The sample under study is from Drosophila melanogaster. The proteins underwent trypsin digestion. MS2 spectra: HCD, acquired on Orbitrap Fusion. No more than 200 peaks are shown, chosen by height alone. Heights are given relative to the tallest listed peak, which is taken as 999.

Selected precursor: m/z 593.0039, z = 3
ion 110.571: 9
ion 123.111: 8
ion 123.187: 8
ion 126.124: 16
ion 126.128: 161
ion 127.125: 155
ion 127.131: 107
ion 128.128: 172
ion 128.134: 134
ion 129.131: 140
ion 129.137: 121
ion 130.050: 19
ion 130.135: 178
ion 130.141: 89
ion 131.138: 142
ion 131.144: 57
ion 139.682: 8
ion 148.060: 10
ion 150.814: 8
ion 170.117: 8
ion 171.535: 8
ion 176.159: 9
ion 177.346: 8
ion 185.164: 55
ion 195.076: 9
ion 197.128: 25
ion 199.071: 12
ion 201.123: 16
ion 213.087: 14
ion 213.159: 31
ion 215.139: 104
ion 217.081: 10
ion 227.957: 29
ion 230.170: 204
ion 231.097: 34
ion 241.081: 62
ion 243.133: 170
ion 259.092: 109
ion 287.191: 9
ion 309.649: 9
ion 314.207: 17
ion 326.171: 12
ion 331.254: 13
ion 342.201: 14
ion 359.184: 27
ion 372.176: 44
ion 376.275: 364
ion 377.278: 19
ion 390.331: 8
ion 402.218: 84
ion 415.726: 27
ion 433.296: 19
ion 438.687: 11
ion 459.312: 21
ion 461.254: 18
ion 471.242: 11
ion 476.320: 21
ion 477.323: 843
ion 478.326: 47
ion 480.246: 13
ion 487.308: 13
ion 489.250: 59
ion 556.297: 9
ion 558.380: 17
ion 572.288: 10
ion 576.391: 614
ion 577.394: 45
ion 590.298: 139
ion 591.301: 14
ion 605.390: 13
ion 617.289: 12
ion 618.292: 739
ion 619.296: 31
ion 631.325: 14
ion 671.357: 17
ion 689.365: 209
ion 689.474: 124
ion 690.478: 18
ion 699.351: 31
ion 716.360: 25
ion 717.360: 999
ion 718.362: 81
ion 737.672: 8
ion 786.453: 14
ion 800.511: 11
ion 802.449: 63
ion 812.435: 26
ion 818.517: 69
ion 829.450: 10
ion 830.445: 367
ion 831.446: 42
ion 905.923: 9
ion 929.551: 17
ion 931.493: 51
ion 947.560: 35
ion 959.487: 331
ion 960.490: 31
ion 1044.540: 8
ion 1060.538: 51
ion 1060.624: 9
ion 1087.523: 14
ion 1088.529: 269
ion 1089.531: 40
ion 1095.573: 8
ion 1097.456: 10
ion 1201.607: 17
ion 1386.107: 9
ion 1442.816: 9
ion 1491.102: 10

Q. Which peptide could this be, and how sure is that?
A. (tmt)-GDSEVLEEIVTK(tmt) (0.99)

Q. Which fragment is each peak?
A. 126.124 reporter; 126.128 reporter; 127.125 reporter; 127.131 reporter; 128.128 reporter; 128.134 reporter; 129.131 reporter; 129.137 reporter; 130.135 reporter; 130.141 reporter; 131.138 reporter; 131.144 reporter; 185.164 int. VL-CO; 199.071 int. SE-H2O; 201.123 int. VT; 213.159 int. VL; 215.139 int. LE-CO; 217.081 int. SE; 230.170 cleaved tag; 231.097 int. EE-CO; 241.081 int. EE-H2O; 243.133 int. LE; 259.092 int. EE; 287.191 b1; 314.207 int. IVT; 342.201 int. EVL; 372.176 int. LEE; 376.275 y1; 377.278 y1+i; 402.218 b2; 459.312 y2-H2O; 461.254 a3; 471.242 b3-H2O; 477.323 y2; 478.326 y2+i; 489.250 b3; 558.380 y3-H2O; 576.391 y3; 577.394 y3+i; 590.298 a4; 591.301 a4+i; 618.292 b4; 619.296 b4+i; 689.365 a5; 689.474 y4; 690.478 y4+i; 699.351 b5-H2O; 717.360 b5; 718.362 b5+i; 800.511 y5-H2O; 802.449 a6; 812.435 b6-H2O; 818.517 y5; 830.445 b6; 831.446 b6+i; 929.551 y6-H2O; 931.493 a7; 947.560 y6; 959.487 b7; 960.490 b7+i; 1060.538 a8; 1088.529 b8; 1089.531 b8+i; 1201.607 b9

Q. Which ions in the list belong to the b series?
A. b1, b2, b3, b4, b5, b6, b7, b8 and b9.

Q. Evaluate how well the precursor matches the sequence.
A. Compared with the calculated m/z (593.0047), the error amounts to -1.3 ppm.

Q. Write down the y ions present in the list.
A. y1, y2, y3, y4, y5 and y6.

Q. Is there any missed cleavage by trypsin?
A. No missed cleavages.